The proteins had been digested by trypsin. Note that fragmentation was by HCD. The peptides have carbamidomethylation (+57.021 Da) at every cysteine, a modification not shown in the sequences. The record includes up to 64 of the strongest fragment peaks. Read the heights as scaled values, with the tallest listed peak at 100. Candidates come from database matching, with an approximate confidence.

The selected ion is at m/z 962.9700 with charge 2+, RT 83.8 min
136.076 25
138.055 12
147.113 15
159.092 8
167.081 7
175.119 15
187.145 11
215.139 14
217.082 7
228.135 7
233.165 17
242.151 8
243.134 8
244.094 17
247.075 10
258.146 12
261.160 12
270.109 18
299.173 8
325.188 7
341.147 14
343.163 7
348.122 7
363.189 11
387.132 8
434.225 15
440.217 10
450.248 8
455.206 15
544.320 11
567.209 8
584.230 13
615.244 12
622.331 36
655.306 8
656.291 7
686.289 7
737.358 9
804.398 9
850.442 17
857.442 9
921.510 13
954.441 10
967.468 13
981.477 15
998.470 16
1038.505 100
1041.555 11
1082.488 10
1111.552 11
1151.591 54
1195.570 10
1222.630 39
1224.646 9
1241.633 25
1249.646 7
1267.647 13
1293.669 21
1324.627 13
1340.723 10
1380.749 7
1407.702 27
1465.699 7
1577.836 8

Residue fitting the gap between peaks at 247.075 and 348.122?
Difference 101.047, in line with threonine (T) (residue mass 101.048).

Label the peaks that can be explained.
175.119 = y1, 217.082 = int. DT, 228.135 = int. LN, 242.151 = int. AIG, 247.075 = b2, 299.173 = int. LNA, 348.122 = b3, 387.132 = b4-H2O, 450.248 = y4, 615.244 = b6-NH3, 622.331 = y6, 686.289 = b7-NH3, 737.358 = y7, 850.442 = y8, 954.441 = p-NH3^2+, 981.477 = y9, 1038.505 = y10, 1151.591 = y11, 1222.630 = y12, 1293.669 = y13, 1407.702 = y14, 1577.836 = y16

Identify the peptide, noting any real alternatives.
MDTGLNAAIGMIDATAGFR
Estimated confidence: 99%

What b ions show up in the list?
b2 and b3.

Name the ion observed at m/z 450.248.
For m/z 450.248, the assignment is y4: the last 4 residues (AGFR), charge 1+.